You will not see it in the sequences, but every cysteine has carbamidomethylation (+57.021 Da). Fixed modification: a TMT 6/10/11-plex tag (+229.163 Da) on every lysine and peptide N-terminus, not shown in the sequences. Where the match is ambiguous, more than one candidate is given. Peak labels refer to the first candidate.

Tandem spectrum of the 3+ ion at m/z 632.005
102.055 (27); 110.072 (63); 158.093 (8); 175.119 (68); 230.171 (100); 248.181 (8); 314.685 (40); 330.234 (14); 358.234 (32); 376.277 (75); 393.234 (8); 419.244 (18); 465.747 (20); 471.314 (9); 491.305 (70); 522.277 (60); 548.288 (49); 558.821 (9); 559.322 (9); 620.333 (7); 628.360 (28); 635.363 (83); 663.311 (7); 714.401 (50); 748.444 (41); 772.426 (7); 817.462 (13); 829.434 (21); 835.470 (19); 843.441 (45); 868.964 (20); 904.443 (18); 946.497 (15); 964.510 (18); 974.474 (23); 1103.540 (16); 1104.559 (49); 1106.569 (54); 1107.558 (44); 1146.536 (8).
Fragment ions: 102.055 imm(E), 110.072 imm(H), 230.171 cleaved tag, 314.685 y3(2+), 376.277 y1, 393.234 b1, 465.747 y7(2+), 491.305 y2, 522.277 b2, 628.360 y3, 635.363 b3, 748.444 b4, 772.426 y5, 817.462 b5-18, 829.434 y6, 835.470 b5, 946.497 b6-18, 964.510 b6
Possible identities: {"YELISETGGSHDK": "very strong"}
Chemical formula: C77[13C]8H134N18[15N]2O28
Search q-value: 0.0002
Neutral mass: 1892.993 Da
Stretches of unproven order: G9-S10

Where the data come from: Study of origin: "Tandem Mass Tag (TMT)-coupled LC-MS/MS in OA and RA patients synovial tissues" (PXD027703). The analysed material came from Homo sapiens. Sample details: run type: fraction series; material: synovial tissue; mixed groups: rheumatoid arthritis pools and osteoarthritis pools; extract: high pH reversed-phase peptide fraction. Proteolysis was carried out with trypsin. MS instrument: Q Exactive | fragmentation: HCD.